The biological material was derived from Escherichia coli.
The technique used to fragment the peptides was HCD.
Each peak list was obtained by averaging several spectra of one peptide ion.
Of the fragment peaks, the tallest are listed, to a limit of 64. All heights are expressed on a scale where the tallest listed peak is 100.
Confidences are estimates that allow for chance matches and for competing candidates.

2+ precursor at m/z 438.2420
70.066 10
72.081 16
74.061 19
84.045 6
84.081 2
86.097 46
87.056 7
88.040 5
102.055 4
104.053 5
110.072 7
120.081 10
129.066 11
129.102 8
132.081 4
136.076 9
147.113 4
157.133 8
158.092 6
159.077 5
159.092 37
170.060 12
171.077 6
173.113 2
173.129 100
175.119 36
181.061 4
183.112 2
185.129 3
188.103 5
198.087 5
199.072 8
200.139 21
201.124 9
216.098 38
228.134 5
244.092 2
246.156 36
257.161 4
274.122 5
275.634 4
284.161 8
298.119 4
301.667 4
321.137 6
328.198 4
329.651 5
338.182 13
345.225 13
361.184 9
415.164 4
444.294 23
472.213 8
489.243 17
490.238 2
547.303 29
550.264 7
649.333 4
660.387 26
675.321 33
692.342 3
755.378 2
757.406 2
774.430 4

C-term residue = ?
The residue is arginine (R).

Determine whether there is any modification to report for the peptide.
No, none to report.

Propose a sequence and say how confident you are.
TNLCVAVR
Conf.: 0.99
Next best: none

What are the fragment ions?
m/z 72.081: imm(V)
m/z 74.061: a(1)
m/z 86.097: imm(L/I)
m/z 87.056: imm(N)
m/z 158.092: y(1)-NH3
m/z 175.119: y(1)
m/z 188.103: a(2)
m/z 198.087: b(2)-H2O
m/z 199.072: b(2)-NH3
m/z 216.098: b(2)
m/z 257.161: y(2)-NH3
m/z 274.122: int(CVA)
m/z 328.198: y(3)-NH3
m/z 345.225: y(3)
m/z 415.164: b(4)-NH3
m/z 444.294: y(4)
m/z 547.303: y(5)
m/z 660.387: y(6)
m/z 757.406: y(7)-NH3
m/z 774.430: y(7)